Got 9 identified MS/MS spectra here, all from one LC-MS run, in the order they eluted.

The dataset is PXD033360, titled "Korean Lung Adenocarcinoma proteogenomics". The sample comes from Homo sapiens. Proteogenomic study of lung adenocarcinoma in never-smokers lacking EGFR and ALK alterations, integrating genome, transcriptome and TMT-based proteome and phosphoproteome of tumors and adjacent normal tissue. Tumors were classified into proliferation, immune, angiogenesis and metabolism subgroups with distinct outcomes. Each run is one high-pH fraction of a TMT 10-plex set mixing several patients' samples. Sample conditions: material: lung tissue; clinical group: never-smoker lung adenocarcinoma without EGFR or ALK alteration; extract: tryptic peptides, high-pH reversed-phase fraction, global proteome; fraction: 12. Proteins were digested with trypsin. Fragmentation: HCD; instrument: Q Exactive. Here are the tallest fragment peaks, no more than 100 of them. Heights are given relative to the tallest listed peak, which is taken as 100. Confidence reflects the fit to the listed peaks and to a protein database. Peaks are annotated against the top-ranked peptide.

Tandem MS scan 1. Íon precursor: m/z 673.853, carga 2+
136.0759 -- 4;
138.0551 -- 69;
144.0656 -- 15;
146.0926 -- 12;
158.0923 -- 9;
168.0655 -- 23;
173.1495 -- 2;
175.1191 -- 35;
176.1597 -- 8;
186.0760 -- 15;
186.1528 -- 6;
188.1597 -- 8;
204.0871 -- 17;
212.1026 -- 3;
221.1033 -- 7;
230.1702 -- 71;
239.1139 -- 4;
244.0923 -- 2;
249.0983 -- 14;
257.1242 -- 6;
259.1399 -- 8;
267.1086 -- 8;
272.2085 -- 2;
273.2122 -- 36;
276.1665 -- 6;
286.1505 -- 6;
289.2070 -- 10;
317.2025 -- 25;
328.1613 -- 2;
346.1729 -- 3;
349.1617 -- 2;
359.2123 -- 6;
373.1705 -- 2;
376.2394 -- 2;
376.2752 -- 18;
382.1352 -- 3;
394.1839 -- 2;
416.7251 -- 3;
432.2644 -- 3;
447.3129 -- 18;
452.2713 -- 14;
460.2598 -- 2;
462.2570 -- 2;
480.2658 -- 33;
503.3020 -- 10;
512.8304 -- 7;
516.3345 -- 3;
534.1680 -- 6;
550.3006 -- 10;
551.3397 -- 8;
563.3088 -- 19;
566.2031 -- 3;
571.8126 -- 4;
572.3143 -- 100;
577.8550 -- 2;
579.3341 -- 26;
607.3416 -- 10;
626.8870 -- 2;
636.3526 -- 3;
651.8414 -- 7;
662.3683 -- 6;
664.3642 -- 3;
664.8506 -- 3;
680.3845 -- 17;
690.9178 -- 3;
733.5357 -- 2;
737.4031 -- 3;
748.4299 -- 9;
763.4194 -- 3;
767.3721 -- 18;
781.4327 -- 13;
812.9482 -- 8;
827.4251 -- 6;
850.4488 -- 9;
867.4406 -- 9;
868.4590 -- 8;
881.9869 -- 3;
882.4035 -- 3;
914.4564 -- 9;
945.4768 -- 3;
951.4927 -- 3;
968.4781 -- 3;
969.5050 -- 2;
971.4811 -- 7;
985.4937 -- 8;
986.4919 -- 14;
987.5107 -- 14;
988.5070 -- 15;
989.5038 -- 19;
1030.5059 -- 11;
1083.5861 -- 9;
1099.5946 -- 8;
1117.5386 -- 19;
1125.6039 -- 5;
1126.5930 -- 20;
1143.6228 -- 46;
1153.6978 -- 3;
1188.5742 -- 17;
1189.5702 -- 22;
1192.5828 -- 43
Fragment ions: y(1) at 175.1191, y(2) at 276.1665, y(6) at 664.3642, y(7) at 827.4251, b(1) at 317.2025, b(2) at 480.2658, b(3) at 579.3341, b(4) at 680.3845, b(5) at 781.4327, b(6) at 868.4590, b(7) at 969.5050, y(1)-NH3 at 158.0923, y(2)-NH3 at 259.1399, y(3)-NH3 at 346.1729, b(2)-H2O at 462.2570, b(4)-H2O at 662.3683, b(5)-H2O at 763.4194, b(6)-H2O at 850.4488, b(7)-H2O at 951.4927, a(1) at 289.2070, a(2) at 452.2713, a(3) at 551.3397, oxonium HexNAc fragment at 138.0551, oxonium HexNAc fragment at 144.0656, oxonium HexNAc-2H2O at 168.0655, oxonium HexNAc-H2O at 186.0760, oxonium HexNAc at 204.0871, Y0++ at 572.3143, Y0 at 1143.6228, imm(Y) at 136.0759, tag ion at 230.1702
Candidate peptides:
* [+229.1629]-SYVTTSTR with O-linked sugar of composition HexNAc1 (+203.079 Da); the site is not settled | 90%

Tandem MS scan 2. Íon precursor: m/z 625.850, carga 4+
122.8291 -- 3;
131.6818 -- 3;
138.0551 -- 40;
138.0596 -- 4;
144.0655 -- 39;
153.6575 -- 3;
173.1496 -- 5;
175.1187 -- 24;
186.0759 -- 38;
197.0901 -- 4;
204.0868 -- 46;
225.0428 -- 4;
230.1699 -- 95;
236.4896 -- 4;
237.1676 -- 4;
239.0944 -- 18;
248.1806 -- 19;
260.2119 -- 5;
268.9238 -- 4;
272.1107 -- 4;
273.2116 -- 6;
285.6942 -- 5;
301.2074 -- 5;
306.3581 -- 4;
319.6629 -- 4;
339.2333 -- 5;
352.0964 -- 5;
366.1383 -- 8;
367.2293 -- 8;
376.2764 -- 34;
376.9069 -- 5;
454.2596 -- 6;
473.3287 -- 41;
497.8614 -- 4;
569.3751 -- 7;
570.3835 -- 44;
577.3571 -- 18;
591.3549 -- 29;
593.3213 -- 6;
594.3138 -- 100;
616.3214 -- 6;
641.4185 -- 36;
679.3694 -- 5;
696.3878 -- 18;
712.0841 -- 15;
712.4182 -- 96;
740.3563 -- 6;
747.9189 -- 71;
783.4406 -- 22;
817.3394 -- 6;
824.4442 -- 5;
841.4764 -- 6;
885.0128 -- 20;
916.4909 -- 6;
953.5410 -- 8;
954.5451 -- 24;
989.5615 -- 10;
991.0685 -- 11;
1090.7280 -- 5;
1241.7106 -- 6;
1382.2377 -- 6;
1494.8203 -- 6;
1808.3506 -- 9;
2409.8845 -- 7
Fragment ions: y(1) at 376.2764, y(2) at 473.3287, y(2)++ at 237.1676, y(3) at 570.3835, y(3)++ at 285.6942, y(4) at 641.4185, y(7) at 954.5451, y(12)++ at 885.0128, b(1) at 367.2293, b(2) at 454.2596, b(4) at 696.3878, b(5) at 824.4442, b(6)++ at 591.3549, b(9) at 1494.8203, b(9)++ at 747.9189, b(10)++ at 783.4406, a(1) at 339.2333, oxonium HexNAc fragment at 138.0551, oxonium HexNAc fragment at 144.0655, oxonium HexNAc-H2O at 186.0759, oxonium HexNAc at 204.0868, oxonium HexHexNAc at 366.1383, Y0+++ at 712.4182, tag ion at 230.1699
Candidate peptides:
* [+229.1629]-HSLEQK[+229.1629]PTDAPPK[+229.1629] with O-linked sugar of composition HexNAc1Hex1 (+365.132 Da) (unlocalised) | 90%

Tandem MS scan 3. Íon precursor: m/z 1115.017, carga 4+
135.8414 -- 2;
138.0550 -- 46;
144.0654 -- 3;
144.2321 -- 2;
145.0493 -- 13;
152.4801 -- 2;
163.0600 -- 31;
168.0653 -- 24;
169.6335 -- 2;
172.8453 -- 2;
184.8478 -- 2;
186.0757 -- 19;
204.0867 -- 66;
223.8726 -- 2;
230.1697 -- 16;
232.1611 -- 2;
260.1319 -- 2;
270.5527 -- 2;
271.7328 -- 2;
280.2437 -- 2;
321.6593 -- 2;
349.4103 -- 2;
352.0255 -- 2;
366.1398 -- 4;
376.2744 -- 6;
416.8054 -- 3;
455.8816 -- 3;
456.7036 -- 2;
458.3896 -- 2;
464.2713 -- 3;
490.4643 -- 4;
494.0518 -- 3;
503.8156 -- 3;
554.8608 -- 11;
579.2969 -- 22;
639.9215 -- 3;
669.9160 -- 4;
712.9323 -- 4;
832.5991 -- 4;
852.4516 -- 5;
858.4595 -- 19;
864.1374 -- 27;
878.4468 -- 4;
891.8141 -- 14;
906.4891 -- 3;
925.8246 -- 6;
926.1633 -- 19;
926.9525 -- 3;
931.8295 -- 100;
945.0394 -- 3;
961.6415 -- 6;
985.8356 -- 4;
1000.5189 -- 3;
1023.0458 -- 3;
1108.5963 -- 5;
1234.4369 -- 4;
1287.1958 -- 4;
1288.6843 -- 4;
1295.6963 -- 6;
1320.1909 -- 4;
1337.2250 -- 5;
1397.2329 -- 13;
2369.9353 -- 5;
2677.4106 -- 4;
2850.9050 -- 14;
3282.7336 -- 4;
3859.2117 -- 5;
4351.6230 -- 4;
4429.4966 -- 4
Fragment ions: y(1) at 376.2744, y(3) at 832.5991, y(3)++ at 416.8054, y(4) at 961.6415, y(5)++ at 554.8608, y(8)++ at 712.9323, b(2) at 464.2713, b(3) at 579.2969, b(6) at 878.4468, oxonium HexNAc fragment at 138.0550, oxonium HexNAc fragment at 144.0654, oxonium HexNAc-2H2O at 168.0653, oxonium HexNAc-H2O at 186.0757, oxonium HexNAc at 204.0867, oxonium HexHexNAc at 366.1398, Y0+++ at 864.1374, Y1+++ at 931.8295, Y0++ at 1295.6963, Y1++ at 1397.2329, tag ion at 230.1697
Candidate peptides:
* [+229.1629]-FSDGLESN[+1864.6342]SSTQFEVK[+229.1629]K[+229.1629] picked at isotope +2 | 90%

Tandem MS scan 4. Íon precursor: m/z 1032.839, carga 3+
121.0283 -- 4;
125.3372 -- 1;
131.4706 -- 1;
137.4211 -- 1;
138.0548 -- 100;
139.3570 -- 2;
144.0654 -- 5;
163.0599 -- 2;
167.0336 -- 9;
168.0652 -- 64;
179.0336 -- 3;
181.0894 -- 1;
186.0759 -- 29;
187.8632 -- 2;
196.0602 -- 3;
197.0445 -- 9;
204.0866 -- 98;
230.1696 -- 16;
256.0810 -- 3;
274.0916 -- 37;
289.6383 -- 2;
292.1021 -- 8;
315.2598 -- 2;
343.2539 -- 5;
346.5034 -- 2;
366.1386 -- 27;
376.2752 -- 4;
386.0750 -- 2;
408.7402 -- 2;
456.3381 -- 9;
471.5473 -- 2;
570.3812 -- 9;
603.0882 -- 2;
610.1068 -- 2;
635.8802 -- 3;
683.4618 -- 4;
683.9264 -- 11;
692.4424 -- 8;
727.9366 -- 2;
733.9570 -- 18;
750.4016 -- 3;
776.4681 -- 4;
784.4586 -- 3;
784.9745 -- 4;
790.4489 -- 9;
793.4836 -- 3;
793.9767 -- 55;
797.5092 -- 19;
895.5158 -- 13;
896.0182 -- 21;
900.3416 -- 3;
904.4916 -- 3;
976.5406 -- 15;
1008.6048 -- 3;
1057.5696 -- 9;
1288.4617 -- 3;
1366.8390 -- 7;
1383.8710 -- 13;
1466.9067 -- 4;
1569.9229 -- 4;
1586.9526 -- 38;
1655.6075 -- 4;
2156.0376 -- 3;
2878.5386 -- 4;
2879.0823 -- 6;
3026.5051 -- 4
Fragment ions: y(1) at 376.2752, b(1) at 343.2539, b(2) at 456.3381, b(3) at 570.3812, b(4) at 683.4618, b(5) at 797.5092, b(7) at 1008.6048, a(1) at 315.2598, oxonium HexNAc fragment at 138.0548, oxonium HexNAc fragment at 144.0654, oxonium HexNAc-2H2O at 168.0652, oxonium HexNAc-H2O at 186.0759, oxonium HexNAc at 204.0866, oxonium HexHexNAc at 366.1386, Y0++ at 692.4424, Y1++ at 793.9767, Y2++ at 895.5158, Y3++ at 976.5406, Y4++ at 1057.5696, Y0 at 1383.8710, Y1 at 1586.9526, tag ion at 230.1696, Y2++ 13C at 896.0182
Candidate peptides:
* [+229.1629]-LLNINPNK[+229.1629] carrying about 1712 Da of N-glycan of unsettled composition, taking the precursor as the M+1 isotope peak | 90%

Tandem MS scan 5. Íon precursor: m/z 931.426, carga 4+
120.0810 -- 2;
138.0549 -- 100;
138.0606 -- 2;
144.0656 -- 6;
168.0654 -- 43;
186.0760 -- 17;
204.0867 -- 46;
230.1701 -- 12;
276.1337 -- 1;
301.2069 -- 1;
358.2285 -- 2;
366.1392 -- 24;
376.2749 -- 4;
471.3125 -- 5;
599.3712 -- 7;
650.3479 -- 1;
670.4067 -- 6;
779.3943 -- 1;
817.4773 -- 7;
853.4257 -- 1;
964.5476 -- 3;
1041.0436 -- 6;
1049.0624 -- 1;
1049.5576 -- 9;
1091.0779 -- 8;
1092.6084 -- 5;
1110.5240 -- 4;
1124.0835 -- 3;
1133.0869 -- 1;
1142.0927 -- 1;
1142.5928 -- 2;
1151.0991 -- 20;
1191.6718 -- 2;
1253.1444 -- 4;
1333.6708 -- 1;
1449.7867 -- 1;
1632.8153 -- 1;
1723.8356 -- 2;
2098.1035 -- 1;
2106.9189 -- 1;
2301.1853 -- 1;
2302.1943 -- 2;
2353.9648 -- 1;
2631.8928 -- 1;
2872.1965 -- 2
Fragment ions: y(1) at 376.2749, y(3) at 650.3479, y(4) at 779.3943, b(1) at 301.2069, b(2) at 358.2285, b(3) at 471.3125, b(4) at 599.3712, b(5) at 670.4067, b(6) at 817.4773, b(7) at 964.5476, b(8) at 1092.6084, b(9) at 1191.6718, oxonium HexNAc fragment at 138.0549, oxonium HexNAc fragment at 144.0656, oxonium HexNAc-2H2O at 168.0654, oxonium HexNAc-H2O at 186.0760, oxonium HexNAc at 204.0867, oxonium HexHexNAc at 366.1392, Y0++ at 1049.5576, Y1++ at 1151.0991, Y3++ at 1333.6708, Y0 at 2098.1035, Y1 at 2301.1853, int FQ at 276.1337, imm(F) at 120.0810, tag ion at 230.1701, Y1 13C at 2302.1943
Candidate peptides:
* [+229.1629]-AGLQAFFQVQEC[+57.0215]N[+1622.5816]K[+229.1629] picked at isotope +2 | 90%

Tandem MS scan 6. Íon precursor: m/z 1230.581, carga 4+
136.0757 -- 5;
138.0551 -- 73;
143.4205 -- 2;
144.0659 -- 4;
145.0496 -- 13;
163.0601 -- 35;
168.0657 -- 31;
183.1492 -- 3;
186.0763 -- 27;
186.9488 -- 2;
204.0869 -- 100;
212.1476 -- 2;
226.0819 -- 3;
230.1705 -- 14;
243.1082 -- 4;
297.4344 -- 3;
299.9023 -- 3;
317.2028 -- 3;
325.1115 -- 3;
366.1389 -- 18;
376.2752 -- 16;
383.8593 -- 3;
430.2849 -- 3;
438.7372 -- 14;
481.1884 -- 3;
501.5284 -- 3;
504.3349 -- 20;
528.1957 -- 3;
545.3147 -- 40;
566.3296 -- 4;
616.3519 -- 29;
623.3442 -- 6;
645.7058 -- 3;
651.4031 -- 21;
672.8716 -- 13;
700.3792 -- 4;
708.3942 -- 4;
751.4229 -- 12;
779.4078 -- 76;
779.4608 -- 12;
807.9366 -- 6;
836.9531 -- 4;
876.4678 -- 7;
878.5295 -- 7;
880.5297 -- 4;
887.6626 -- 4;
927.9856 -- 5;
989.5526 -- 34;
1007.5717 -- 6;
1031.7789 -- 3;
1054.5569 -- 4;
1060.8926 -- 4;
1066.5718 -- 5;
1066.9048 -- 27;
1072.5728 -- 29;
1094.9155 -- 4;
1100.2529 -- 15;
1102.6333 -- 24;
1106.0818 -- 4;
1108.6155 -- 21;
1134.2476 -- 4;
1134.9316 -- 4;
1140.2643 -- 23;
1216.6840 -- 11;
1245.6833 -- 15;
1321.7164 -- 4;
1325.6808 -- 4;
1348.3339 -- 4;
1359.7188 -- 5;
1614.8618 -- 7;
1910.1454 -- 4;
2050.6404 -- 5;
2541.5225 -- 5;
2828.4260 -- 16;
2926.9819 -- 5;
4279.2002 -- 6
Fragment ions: y(1) at 376.2752, y(2) at 504.3349, y(3) at 651.4031, y(4) at 779.4608, y(5) at 878.5295, y(6) at 1007.5717, y(7) at 1108.6155, y(8) at 1245.6833, y(8)++ at 623.3442, y(9) at 1359.7188, y(12)++ at 836.9531, b(1) at 317.2028, b(2) at 430.2849, b(3) at 545.3147, b(4) at 616.3519, b(5) at 779.4078, b(6) at 876.4678, b(7) at 989.5526, b(8) at 1102.6333, b(9) at 1216.6840, b(13) at 1614.8618, b(17)++ at 1054.5569, y(14)-NH3++ at 927.9856, a(5) at 751.4229, oxonium HexNAc fragment at 138.0551, oxonium HexNAc fragment at 144.0659, oxonium HexNAc-2H2O at 168.0657, oxonium HexNAc-H2O at 186.0763, oxonium HexNAc at 204.0869, oxonium HexHexNAc at 366.1389, oxonium Hex2HexNAc at 528.1957, Y0+++ at 1072.5728, Y1+++ at 1140.2643, int NQ at 243.1082, int PILNQ at 566.3296, imm(Y) at 136.0757, tag ion at 230.1705
Candidate peptides:
* [+229.1629]-SLDAYPILNQAQALEN[+1702.5813]HTEVQFQK[+229.1629] picked at isotope +1 | 90%

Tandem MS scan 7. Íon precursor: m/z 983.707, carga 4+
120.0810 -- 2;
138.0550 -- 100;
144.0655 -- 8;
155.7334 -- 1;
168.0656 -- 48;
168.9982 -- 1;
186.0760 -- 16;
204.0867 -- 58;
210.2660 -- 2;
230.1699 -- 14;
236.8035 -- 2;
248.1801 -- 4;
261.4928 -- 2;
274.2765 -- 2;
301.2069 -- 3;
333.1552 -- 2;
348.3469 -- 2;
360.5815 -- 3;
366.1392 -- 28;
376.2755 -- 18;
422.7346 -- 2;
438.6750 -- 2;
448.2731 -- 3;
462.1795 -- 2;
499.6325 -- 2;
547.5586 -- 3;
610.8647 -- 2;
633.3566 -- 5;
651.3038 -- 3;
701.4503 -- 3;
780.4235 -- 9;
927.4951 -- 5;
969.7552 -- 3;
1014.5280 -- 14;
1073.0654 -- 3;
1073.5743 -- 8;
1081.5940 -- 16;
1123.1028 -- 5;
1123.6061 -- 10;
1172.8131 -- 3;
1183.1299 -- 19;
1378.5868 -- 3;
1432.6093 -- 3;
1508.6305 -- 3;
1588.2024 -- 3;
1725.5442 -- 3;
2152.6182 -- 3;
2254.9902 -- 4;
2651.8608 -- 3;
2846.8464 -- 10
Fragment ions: y(1) at 376.2755, b(1) at 301.2069, b(2) at 448.2731, b(4) at 633.3566, b(5) at 780.4235, b(6) at 927.4951, b(7) at 1014.5280, oxonium HexNAc fragment at 138.0550, oxonium HexNAc fragment at 144.0655, oxonium HexNAc-2H2O at 168.0656, oxonium HexNAc-H2O at 186.0760, oxonium HexNAc at 204.0867, oxonium HexHexNAc at 366.1392, Y0++ at 1081.5940, Y1++ at 1183.1299, int FGQ at 333.1552, imm(F) at 120.0810, tag ion at 230.1699
Candidate peptides:
* [+229.1629]-AFGQFFSPGEVIYNK[+229.1629] plus an N-glycan near 1769 Da; its composition is open, taking the precursor as the M+1 isotope peak | 90%

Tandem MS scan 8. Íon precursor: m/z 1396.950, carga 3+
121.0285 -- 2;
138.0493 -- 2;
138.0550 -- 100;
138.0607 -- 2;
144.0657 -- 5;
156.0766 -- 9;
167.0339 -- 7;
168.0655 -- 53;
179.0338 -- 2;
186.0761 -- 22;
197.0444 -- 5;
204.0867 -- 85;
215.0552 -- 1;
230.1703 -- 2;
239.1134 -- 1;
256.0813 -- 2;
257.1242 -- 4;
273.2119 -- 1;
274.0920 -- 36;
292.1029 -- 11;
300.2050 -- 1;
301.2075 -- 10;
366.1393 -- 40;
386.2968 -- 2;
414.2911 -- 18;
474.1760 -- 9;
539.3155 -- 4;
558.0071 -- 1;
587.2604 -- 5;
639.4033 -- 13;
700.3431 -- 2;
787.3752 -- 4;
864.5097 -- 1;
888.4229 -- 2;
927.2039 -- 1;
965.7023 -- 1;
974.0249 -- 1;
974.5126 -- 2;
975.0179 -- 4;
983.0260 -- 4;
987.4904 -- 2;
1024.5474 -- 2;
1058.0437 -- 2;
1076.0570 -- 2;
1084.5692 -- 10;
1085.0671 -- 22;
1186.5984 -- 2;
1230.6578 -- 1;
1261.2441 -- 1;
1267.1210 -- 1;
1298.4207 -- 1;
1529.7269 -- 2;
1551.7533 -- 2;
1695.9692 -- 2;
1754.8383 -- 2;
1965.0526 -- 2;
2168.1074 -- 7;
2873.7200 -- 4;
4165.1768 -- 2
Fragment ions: y(1) at 156.0766, y(2) at 257.1242, y(4) at 474.1760, y(5) at 587.2604, y(6) at 700.3431, y(7) at 787.3752, y(8) at 888.4229, y(9) at 987.4904, y(14) at 1551.7533, b(1) at 301.2075, b(2) at 414.2911, b(4) at 639.4033, b(6) at 864.5097, y(2)-H2O at 239.1134, a(1) at 273.2119, a(2) at 386.2968, oxonium HexNAc fragment at 138.0550, oxonium HexNAc fragment at 144.0657, oxonium HexNAc-2H2O at 168.0655, oxonium HexNAc-H2O at 186.0761, oxonium HexNAc at 204.0867, oxonium HexHexNAc at 366.1393, Y0++ at 983.0260, Y1++ at 1084.5692, Y3++ at 1267.1210, Y0 at 1965.0526, Y1 at 2168.1074, tag ion at 230.1703, Y1++ 13C at 1085.0671
Candidate peptides:
* [+229.1629]-ALPQPQNVTSLLGC[+57.0215]TH with an N-glycan of about 2223 Da, composition not settled, taking the precursor as the M+1 isotope peak | 90%

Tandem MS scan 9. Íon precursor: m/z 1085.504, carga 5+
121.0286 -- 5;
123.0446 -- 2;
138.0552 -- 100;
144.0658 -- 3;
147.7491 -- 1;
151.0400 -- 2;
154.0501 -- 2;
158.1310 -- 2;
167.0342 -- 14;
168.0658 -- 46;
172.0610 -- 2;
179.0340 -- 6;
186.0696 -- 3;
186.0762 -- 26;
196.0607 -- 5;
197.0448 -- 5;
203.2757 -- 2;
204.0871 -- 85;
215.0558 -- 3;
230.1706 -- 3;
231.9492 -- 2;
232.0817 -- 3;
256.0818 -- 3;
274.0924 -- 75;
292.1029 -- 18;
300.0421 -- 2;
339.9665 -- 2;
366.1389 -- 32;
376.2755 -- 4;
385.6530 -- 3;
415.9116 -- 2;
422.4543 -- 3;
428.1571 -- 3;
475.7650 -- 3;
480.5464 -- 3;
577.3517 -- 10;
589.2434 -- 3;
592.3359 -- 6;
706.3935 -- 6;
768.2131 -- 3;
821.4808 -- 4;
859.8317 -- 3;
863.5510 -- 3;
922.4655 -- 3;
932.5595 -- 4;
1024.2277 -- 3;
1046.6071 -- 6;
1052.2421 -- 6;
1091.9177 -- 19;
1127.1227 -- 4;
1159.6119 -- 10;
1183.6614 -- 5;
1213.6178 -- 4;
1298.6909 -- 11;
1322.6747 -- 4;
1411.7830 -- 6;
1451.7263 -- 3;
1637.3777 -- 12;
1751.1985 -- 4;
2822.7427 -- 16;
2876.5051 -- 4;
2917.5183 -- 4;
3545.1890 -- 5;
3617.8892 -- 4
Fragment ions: y(1) at 376.2755, y(3) at 577.3517, y(4) at 706.3935, y(6) at 932.5595, y(7) at 1046.6071, y(8) at 1183.6614, y(8)++ at 592.3359, y(9) at 1298.6909, y(10) at 1411.7830, oxonium HexNAc fragment at 138.0552, oxonium HexNAc fragment at 144.0658, oxonium HexNAc-2H2O at 168.0658, oxonium HexNAc-H2O at 186.0762, oxonium HexNAc at 204.0871, oxonium HexHexNAc at 366.1389, Y0+++ at 1024.2277, Y1+++ at 1091.9177, Y2+++ at 1159.6119, Y1++ at 1637.3777, tag ion at 230.1706
Candidate peptides:
* [+229.1629]-AFENVTDLQWLILDHNLLENSK[+229.1629], glycosylated (about 2353 Da of glycan, composition uncertain) | 90%